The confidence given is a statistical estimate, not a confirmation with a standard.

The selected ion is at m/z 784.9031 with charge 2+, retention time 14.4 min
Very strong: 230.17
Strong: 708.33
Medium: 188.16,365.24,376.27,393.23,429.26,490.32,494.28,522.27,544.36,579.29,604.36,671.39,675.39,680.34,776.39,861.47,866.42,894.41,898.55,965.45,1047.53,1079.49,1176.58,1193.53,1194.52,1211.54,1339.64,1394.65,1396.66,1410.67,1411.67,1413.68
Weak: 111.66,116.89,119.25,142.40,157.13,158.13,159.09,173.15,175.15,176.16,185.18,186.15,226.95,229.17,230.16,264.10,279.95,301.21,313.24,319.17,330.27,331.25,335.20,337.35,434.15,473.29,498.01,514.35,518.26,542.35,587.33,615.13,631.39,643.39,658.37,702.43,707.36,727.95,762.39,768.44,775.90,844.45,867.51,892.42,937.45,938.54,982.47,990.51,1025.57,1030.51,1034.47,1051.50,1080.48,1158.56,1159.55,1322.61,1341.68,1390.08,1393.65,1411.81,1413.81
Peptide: [TMT6plex]-YEGEWANNK[TMT6plex]
Posterior probability: 0.99
Alternative assignments: n/a
Monoisotopic mass: 1567.8037 Da; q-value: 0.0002; Stretches of unproven order: none
Ion assignments: 376.27 -> y1; 490.32 -> y2; 604.36 -> y3; 675.39 -> y4; 861.47 -> y5; 990.51 -> y6; 1047.53 -> y7; 1176.58 -> y8; 393.23 -> b1; 522.27 -> b2; 579.29 -> b3; 708.33 -> b4; 894.41 -> b5; 965.45 -> b6; 1079.49 -> b7; 1193.53 -> b8; 473.29 -> y2-NH3; 587.33 -> y3-NH3; 658.37 -> y4-NH3; 844.45 -> y5-NH3; 1030.51 -> y7-NH3; 1158.56 -> y8-H2O; 1159.55 -> y8-NH3; 365.24 -> a1; 494.28 -> a2; 680.34 -> a4; 866.42 -> a5; 937.45 -> a6; 1051.50 -> a7; 775.90 -> p-H2O^2; 776.39 -> p-NH3^2; 159.09 -> imm. W; 230.17 -> intact tag

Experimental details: The digest was prepared with trypsin. Note that fragmentation was by HCD.